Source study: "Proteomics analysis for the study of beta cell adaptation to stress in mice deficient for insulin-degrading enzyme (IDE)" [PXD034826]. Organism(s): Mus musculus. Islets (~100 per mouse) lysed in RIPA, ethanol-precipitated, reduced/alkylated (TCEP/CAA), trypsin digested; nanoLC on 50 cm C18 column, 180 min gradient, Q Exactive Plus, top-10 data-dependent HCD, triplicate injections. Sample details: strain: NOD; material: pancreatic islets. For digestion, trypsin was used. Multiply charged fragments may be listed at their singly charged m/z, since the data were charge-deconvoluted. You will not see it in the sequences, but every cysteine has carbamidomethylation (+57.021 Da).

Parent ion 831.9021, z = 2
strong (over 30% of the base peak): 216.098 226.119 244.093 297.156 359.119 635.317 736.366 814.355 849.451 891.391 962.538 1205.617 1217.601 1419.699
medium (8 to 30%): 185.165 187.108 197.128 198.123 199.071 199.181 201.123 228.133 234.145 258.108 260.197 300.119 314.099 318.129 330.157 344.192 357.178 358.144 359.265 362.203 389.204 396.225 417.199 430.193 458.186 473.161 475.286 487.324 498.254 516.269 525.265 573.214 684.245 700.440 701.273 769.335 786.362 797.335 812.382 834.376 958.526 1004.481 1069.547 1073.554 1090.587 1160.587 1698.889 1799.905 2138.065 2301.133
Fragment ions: 359.12: b4+; 244.09: b3+; 216.10: a3+; 1419.70: y12+; 475.29: y4+; 473.16: b5+
Sequence: GDADNDMVKIENLTK (0.35)
Precursor neutral mass: 1661.790 Da